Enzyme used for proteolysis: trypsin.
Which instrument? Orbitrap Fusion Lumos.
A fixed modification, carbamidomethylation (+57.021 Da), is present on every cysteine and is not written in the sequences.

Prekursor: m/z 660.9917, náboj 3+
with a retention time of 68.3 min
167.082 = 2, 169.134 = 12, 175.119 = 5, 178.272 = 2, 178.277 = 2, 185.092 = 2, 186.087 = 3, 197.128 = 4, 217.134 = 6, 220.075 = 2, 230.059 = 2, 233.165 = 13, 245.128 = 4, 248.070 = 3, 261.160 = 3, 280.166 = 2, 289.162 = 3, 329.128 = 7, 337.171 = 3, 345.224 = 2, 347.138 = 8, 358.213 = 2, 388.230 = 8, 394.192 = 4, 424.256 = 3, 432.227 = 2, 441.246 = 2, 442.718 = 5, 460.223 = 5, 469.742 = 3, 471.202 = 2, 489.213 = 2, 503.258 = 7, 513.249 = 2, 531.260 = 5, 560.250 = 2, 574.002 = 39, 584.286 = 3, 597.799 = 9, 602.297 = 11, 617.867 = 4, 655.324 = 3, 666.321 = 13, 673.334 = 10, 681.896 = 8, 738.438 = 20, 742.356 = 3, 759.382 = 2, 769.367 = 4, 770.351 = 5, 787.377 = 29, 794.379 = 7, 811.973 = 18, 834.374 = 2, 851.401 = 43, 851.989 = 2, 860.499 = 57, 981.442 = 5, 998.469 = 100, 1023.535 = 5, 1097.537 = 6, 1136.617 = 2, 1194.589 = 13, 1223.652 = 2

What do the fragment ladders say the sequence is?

Given a precursor m/z of 660.9917 and a charge of 3+, the neutral mass equals 1979.953 Da.

y fragments, read from the C-terminus, starting with one water and one proton (19.018):
y1 175.119: +156.101 = R
y2 289.162: +114.043 = N
y3 388.230: +99.068 = V
y4 503.258: +115.028 = D
y5 666.321: +163.063 = Y
y6 794.379: +128.058 = Q
y7 851.401: +57.022 = G
y8 998.469: +147.068 = F
y9 1097.537: +99.068 = V
y10 1194.589: +97.052 = P
Intact peptide (MH+) less the final y ion: 786.37 = a gap, left open

Beginning at a proton (1.007), read the b ions from the N-terminus:
b2 248.070: +247.063 = perhaps C(+57.02) + S (order unknown)
b3 347.138: +99.068 = V
b4 460.223: +113.085 = L/I
b5 531.260: +71.037 = A
b6 602.297: +71.037 = A
b7 673.334: +71.037 = A
b8 787.377: +114.043 = N

Result: [gap 247.063]VLAAANPVFGQYDVNR, incomplete where a mass is shown. Any L could be I.

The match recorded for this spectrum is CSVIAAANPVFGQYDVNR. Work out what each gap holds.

- C[+57.0215]S: calculated 247.063, observed 247.063
Total: 1979.952 Da calculated, 1979.953 Da from the precursor.

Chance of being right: 0.99
Annotation: y8 = 998.469, y7 = 851.401, b8 = 787.377, y10 = 1194.589, y5 = 666.321, internal PV-CO = 169.134, b6 = 602.297, b7 = 673.334, y10^2 = 597.799, y3 = 388.230, b3 = 347.138, b3-H2O = 329.128, y6 = 794.379, y4 = 503.258, y9 = 1097.537, b4 = 460.223, b8-NH3 = 770.351, y8-NH3 = 981.442, b5 = 531.260, y1 = 175.119, internal PV = 197.128, b8-H2O = 769.367, internal AN = 186.087, b2 = 248.070, b6-H2O = 584.286, y2 = 289.162, y7-NH3 = 834.374, b5-H2O = 513.249, a4 = 432.227, a8 = 759.382, a2 = 220.075, b2-H2O = 230.059